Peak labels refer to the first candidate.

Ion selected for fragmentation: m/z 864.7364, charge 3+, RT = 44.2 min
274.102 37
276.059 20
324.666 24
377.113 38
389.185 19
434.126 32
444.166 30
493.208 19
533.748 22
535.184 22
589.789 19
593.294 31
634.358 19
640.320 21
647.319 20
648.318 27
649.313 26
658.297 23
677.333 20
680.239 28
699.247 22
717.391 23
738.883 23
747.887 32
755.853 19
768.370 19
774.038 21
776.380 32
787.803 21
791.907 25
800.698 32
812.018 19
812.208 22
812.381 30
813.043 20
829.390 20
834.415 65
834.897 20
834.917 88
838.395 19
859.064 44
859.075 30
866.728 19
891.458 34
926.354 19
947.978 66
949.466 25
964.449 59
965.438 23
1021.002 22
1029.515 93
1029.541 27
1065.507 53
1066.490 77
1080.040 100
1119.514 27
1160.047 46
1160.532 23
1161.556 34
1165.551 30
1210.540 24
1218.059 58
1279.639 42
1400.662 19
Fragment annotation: 648.318 y5; 776.380 y6; 964.449 y8; 1065.507 y9; 589.789 y10++; 1279.639 y11; 640.320 y11++; 834.415 y15++; 947.978 y17++; 1029.515 y18++; 1080.040 y19++; 1160.047 y20++; 274.102 b3; 434.126 b4; 535.184 b5; 1161.556 y10-NH3; 738.883 y13-NH3++; 1021.002 y18-NH3++; 680.239 b6-H2O; 859.064 p-NH3+++; 377.113 DC[Carbamidomethyl]T internal; 493.208 QYNS internal; 834.917 y15++ 13C
Candidate: SADC[Carbamidomethyl]TYNLSSTLTLTSTQYNSHK, firm, 99%
Mods: carbamidomethylation on C4 | Theoretical neutral mass: 2591.1810 Da | Precursor mass error: +2.5 ppm | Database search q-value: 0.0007

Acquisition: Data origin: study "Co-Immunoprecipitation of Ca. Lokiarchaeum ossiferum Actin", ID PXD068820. Biological source: Candidatus Lokiarchaeum ossiferum. Conditions of this sample: material: formaldehyde-crosslinked cell lysate; treatment: anti-Lokiactin antibody pull-down; extract: immunoprecipitation, on-bead digest. The digest was prepared with trypsin. Mass spectrometer used: timsTOF HT.